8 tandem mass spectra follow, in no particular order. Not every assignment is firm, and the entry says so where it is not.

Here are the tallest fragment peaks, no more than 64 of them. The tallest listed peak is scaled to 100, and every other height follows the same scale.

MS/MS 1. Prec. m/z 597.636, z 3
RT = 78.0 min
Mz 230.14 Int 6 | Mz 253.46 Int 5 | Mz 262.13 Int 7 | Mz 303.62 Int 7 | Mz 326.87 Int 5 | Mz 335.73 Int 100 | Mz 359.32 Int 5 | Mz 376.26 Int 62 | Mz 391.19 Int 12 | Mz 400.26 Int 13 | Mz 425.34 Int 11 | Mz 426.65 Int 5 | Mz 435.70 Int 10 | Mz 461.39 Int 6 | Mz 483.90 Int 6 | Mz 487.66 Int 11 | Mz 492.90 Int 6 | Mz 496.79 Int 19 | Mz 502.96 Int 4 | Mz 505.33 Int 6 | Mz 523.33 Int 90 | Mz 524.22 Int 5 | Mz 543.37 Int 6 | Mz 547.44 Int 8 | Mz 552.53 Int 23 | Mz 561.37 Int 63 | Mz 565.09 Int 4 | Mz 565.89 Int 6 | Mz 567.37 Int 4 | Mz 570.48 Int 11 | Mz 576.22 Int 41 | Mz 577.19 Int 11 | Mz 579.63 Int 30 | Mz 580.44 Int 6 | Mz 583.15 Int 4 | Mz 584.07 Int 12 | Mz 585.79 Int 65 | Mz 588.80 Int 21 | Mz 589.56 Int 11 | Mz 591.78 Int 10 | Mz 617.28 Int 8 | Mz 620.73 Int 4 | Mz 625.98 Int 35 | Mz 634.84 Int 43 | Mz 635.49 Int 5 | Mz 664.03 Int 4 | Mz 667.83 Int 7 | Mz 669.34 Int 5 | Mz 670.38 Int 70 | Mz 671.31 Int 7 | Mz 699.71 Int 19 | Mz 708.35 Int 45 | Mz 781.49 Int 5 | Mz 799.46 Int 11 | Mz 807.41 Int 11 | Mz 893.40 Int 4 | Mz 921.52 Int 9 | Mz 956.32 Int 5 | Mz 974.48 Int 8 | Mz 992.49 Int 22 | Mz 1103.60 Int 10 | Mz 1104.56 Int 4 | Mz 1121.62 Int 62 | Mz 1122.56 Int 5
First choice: EVHIQAENAEFM(+15.99)K(+229.16)
Certainty: confident
Intensity explained: 68%
Peak labels: 262.13 [y2^2], 335.73 [y3^2], 359.32 [y1-NH3], 376.26 [y1], 400.26 [y4^2], 435.70 [y5^2], 487.66 [b9-H2O^2], 492.90 [y6^2], 496.79 [b9^2], 505.33 [y2-H2O], 523.33 [y2], 524.22 [y2 isotope], 552.53 [b10-H2O^2], 561.37 [b10^2], 591.78 [precursor-H2O^3], 625.98 [b11-H2O^2], 634.84 [b11^2], 670.38 [y3], 671.31 [y3 isotope], 708.35 [b12^2], 781.49 [y4-H2O], 799.46 [y4], 807.41 [b7], 921.52 [b8], 974.48 [b9-H2O], 992.49 [b9], 1103.60 [b10-H2O], 1104.56 [b10-H2O isotope], 1121.62 [b10], 1122.56 [b10 isotope]

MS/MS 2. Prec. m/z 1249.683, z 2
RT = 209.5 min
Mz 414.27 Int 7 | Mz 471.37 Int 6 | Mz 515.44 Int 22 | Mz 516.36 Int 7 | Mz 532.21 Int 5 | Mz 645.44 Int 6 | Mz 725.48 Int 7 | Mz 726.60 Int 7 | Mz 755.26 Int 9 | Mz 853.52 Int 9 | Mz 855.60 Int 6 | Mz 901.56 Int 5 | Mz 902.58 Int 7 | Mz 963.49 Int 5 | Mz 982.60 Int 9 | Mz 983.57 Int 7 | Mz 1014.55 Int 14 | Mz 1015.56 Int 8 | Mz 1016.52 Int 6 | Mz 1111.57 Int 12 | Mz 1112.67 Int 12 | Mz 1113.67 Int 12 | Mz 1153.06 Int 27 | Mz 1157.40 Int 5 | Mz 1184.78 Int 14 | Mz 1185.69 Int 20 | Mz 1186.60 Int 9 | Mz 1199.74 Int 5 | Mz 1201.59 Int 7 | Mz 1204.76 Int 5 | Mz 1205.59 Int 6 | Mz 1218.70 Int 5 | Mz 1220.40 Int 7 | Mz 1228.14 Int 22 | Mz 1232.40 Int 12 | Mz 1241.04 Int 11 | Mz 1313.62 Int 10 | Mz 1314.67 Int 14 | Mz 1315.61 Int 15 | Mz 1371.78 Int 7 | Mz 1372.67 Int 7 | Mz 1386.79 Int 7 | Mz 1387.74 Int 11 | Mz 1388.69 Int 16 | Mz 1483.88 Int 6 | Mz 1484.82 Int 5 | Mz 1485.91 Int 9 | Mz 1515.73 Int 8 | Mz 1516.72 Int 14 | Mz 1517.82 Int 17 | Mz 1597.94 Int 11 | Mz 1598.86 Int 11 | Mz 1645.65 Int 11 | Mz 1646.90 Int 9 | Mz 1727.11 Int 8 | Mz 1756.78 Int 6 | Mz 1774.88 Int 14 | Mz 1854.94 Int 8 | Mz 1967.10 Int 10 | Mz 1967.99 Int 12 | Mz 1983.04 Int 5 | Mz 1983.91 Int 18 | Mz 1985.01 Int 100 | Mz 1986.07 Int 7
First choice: (+229.16)-ALTPLQEEMAGLLQQIEVER at M+1
Certainty: confident
Intensity explained: 27%
Peak labels: 414.27 [b2], 515.44 [b3], 516.36 [b3 isotope], 532.21 [y4], 645.44 [y5], 725.48 [b5], 755.26 [y6-H2O], 853.52 [b6], 901.56 [y7], 982.60 [b7], 983.57 [b7 isotope], 1014.55 [y8], 1015.56 [y8 isotope], 1111.57 [b8], 1184.78 [y10], 1241.04 [precursor-NH3^2], 1313.62 [b10], 1386.79 [y12], 1483.88 [b12], 1484.82 [b12 isotope], 1515.73 [y13], 1983.04 [y17]

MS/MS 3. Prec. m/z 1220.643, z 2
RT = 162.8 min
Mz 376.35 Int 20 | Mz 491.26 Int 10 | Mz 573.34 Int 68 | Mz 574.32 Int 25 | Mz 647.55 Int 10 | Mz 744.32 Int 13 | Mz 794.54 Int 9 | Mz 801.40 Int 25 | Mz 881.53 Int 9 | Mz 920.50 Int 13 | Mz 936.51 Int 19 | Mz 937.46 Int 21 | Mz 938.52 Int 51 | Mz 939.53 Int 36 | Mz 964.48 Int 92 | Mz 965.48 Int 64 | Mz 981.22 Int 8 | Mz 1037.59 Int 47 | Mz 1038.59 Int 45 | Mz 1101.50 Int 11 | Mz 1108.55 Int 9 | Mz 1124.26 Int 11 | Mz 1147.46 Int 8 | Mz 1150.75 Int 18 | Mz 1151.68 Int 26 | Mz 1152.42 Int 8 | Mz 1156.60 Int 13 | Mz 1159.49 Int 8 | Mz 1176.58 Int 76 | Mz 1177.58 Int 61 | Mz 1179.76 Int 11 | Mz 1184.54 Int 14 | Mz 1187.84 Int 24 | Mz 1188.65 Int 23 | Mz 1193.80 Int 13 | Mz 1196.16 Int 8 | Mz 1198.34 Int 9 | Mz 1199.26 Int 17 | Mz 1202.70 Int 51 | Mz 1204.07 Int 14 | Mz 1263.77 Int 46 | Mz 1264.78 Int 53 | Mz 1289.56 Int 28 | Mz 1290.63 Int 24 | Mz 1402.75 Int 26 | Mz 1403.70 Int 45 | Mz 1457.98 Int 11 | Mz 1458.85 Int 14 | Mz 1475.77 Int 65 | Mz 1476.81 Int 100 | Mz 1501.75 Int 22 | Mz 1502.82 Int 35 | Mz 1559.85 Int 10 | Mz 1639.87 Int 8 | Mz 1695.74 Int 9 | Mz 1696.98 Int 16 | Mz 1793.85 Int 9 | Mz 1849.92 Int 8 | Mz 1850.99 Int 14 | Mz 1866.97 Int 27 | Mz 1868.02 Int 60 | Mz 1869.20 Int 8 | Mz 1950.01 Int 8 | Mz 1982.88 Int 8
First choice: (+229.16)-DLDGNGYPDLIVGSFGVDK(+229.16) at M+1
Certainty: fairly confident
Also possible: (+229.16)-DLDGN(+0.98)GYPDLIVGSFGVDK(+229.16) (doubtful)
The 1 Da shift has two readings: isotope or deamidation.
Intensity explained: 56%
Peak labels (first sequence): 376.35 [y1], 491.26 [y2], 573.34 [b3], 574.32 [b3 isotope], 647.55 [y4], 744.32 [b5], 794.54 [y5], 801.40 [b6], 881.53 [y6], 920.50 [y7-H2O], 936.51 [a7], 938.52 [y7], 939.53 [y7 isotope], 964.48 [b7], 965.48 [b7 isotope], 1037.59 [y8], 1150.75 [y9], 1159.49 [b9-NH3], 1176.58 [b9], 1177.58 [b9 isotope], 1263.77 [y10], 1289.56 [b10], 1290.63 [b10 isotope], 1402.75 [b11], 1458.85 [y12-NH3], 1475.77 [y12], 1501.75 [b12], 1849.92 [b16], 1866.97 [y16]

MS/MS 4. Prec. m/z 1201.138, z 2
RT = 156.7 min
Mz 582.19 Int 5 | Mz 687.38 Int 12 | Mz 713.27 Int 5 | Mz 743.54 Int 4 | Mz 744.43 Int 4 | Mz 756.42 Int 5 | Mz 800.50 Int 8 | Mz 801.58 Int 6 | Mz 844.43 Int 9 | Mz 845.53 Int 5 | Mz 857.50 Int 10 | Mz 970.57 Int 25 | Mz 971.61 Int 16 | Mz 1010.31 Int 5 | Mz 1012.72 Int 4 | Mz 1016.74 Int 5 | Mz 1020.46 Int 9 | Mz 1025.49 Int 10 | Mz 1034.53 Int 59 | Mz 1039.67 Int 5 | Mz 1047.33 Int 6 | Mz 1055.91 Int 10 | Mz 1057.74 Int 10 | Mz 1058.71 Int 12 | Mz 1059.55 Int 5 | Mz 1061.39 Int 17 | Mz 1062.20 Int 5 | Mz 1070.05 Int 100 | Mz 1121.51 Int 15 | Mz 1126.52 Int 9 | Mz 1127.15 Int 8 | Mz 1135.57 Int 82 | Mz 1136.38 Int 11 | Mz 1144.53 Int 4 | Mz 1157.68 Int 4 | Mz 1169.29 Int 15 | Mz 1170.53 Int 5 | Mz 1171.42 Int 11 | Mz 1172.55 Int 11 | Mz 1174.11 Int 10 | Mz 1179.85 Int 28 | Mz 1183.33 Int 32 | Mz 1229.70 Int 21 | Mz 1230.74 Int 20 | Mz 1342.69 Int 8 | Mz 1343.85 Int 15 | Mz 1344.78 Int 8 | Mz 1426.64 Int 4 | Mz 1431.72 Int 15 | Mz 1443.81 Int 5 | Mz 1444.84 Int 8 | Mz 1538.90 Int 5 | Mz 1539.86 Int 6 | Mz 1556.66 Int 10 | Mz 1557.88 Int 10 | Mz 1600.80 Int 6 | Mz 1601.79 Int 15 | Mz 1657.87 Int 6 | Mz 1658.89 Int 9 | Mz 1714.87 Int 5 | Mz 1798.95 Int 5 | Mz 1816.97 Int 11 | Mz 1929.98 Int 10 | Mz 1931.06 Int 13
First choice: (+229.16)-EISQLGISGDITLTSAN(+0.98)HAMI
Certainty: fairly confident
Intensity explained: 55%
Peak labels: 687.38 [b4], 800.50 [b5], 857.50 [b6], 970.57 [b7], 971.61 [b7 isotope], 1034.53 [b18^2], 1039.67 [b8-H2O], 1057.74 [b8], 1070.05 [b19^2], 1135.57 [b20^2], 1229.70 [b10], 1230.74 [b10 isotope], 1342.69 [b11], 1426.64 [b12-NH3], 1431.72 [y14], 1443.81 [b12], 1538.90 [b13-H2O], 1539.86 [b13-NH3], 1601.79 [y16], 1657.87 [b14], 1714.87 [y17], 1798.95 [b16-NH3], 1929.98 [y19], 1931.06 [b17]

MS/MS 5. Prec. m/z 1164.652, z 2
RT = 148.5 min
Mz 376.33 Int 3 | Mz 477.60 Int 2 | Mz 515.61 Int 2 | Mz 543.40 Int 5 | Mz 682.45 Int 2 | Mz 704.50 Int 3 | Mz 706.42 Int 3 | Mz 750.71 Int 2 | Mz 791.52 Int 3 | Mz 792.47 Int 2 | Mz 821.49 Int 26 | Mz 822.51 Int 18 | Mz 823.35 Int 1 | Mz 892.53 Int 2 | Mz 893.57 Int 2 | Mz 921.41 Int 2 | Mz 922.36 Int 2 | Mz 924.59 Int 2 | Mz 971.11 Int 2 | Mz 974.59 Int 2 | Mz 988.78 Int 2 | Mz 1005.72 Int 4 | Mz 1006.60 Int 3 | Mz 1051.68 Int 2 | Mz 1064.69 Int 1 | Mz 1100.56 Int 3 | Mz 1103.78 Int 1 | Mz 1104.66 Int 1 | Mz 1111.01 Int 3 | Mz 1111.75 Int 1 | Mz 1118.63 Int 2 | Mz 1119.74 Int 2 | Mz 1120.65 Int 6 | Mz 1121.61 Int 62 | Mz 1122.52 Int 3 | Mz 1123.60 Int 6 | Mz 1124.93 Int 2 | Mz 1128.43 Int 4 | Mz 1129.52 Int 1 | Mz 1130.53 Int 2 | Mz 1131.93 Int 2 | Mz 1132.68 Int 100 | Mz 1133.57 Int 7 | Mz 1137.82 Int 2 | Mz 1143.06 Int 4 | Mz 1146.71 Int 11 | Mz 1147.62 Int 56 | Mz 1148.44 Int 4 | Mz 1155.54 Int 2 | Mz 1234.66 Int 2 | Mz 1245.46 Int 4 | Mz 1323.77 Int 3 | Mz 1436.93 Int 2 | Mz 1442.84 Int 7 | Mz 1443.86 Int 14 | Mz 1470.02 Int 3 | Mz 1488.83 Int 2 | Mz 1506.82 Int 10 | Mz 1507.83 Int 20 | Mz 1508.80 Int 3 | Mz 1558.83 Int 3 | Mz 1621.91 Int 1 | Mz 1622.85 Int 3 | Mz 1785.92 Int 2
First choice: (+229.16)-VTLYDPM(+15.99)SGILTSVQTK(+229.16) at M+1
Certainty: fairly confident
Intensity explained: 18%
Peak labels: 376.33 [y1], 543.40 [b3], 704.50 [y4], 706.42 [b4], 791.52 [y5], 792.47 [y5 isotope], 821.49 [b5], 822.51 [b5 isotope], 892.53 [y6], 893.57 [y6 isotope], 1005.72 [y7], 1006.60 [y7 isotope], 1506.82 [y12]

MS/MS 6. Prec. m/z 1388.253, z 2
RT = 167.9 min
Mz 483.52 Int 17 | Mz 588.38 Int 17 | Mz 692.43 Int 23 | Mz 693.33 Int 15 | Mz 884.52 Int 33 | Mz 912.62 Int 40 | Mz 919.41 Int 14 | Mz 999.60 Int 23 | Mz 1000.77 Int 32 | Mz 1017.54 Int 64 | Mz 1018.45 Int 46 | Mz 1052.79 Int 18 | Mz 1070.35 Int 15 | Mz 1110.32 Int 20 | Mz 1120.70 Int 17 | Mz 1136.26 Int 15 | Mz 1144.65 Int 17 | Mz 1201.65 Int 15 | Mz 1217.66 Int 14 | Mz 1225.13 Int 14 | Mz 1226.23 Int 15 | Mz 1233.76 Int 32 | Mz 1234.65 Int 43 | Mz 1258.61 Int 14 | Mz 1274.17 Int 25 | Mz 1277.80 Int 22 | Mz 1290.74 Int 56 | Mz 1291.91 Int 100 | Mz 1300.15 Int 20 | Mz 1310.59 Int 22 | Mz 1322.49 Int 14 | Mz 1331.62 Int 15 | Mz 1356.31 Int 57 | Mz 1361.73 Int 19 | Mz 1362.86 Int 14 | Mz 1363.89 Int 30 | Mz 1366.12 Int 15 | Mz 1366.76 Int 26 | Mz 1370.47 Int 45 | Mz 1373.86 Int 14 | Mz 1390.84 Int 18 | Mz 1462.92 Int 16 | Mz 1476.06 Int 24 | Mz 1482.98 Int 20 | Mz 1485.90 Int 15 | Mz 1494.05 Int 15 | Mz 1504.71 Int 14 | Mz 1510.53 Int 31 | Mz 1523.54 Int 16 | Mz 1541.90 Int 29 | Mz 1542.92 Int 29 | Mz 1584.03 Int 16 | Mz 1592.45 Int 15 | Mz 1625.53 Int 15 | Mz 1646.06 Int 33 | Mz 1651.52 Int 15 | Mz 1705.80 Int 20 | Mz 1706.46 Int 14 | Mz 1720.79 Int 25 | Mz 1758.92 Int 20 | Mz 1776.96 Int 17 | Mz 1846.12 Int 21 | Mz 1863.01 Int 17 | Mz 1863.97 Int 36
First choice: (+229.16)-VTASGPGLSAYGVPASLPVEFAIDAR at M+1
Certainty: fairly confident
Intensity explained: 30%
Peak labels: 588.38 [b4], 692.43 [y6], 884.52 [a8], 912.62 [b8], 999.60 [b9], 1017.54 [y9], 1018.45 [y9 isotope], 1052.79 [b10-H2O], 1217.66 [y11], 1233.76 [b11], 1290.74 [b12], 1541.90 [y15], 1542.92 [y15 isotope], 1758.92 [y17-NH3], 1863.01 [y18]

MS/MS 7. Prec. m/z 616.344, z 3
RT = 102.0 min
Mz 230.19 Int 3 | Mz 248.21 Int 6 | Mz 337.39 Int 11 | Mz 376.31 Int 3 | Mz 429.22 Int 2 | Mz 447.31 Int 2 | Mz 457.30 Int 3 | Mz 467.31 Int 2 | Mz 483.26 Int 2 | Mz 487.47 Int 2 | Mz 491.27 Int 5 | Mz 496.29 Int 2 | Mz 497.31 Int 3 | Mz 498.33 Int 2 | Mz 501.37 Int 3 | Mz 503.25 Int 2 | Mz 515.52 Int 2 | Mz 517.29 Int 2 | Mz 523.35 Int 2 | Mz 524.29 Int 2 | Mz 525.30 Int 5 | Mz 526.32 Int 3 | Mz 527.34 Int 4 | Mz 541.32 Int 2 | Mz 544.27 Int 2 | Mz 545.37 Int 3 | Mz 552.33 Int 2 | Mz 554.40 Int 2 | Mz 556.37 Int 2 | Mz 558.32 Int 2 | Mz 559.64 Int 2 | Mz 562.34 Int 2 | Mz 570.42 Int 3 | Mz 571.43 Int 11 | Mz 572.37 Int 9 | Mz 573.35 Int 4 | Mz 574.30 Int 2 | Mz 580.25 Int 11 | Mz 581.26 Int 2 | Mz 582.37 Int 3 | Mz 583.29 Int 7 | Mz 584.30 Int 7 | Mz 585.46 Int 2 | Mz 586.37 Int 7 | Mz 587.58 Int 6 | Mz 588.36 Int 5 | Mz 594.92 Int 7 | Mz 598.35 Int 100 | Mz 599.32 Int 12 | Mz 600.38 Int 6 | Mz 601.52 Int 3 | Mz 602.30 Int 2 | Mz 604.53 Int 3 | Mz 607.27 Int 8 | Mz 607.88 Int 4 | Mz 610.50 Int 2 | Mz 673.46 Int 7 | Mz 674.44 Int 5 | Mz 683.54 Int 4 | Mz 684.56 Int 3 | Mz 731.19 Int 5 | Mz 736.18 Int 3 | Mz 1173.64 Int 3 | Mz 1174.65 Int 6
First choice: (+229.16)-QVLIC(+57.02)SDQPEAK(+229.16) at M+1
Certainty: leaning
Peak labels: 337.39 [y4^2], 376.31 [y1], 447.31 [y2], 457.30 [b2], 558.32 [y3-H2O], 570.42 [b3], 582.37 [y8^2], 673.46 [y4], 683.54 [b4], 1173.64 [b8]

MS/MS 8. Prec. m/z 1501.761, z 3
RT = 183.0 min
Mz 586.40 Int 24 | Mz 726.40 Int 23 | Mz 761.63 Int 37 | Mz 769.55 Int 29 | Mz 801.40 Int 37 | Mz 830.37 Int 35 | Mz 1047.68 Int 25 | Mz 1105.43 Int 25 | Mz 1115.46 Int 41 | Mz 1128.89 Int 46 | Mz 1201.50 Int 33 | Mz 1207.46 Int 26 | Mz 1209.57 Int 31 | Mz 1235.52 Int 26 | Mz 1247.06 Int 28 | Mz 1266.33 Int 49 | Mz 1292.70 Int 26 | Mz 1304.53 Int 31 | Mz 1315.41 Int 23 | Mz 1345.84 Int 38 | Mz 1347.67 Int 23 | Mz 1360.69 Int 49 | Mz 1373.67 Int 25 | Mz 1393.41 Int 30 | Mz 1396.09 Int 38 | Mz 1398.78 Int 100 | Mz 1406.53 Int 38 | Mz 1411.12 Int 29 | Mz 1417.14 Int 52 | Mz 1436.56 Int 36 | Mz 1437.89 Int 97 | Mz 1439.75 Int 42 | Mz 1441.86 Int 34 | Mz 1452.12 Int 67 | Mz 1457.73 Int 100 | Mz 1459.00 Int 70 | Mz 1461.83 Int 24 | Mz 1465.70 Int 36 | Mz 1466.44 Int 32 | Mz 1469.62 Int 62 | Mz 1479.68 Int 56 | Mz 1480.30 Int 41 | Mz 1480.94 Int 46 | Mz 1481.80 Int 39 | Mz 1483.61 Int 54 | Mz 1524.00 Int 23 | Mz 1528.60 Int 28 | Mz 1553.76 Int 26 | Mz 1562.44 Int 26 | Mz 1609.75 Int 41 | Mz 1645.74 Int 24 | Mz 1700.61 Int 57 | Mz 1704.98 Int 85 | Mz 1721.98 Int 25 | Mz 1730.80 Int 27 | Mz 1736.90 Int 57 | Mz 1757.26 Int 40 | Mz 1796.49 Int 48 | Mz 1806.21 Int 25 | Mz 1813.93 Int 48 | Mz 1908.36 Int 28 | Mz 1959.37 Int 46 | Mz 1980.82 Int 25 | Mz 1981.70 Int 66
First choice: (+229.16)-QGQIIYNWQGAQSTQDEVAASAILTAQLDEELGGTPVQSR at M+1
Certainty: tentative
Peak labels: 586.40 [y5], 726.40 [y7-H2O], 769.55 [b5], 801.40 [y8], 1209.57 [b20^2], 1360.69 [b9], 1452.12 [b25^2], 1528.60 [y14], 1700.61 [y16], 1730.80 [b30^2], 1813.93 [y17], 1908.36 [b34^2], 1959.37 [b35^2], 1980.82 [y37^2]

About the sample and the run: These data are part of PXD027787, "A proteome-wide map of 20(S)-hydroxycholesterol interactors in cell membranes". Taxon: Mus musculus. Sample details: strain: NIH3T3; material: cell lysate; extract: biotinylated 20(S)-hydroxycholesterol probe pulldown; method: TMT6plex labelling, real-time search. For digestion, trypsin was used. Dissociation method: CID. Low-resolution MS/MS; allow 0.5 m/z on fragment masses.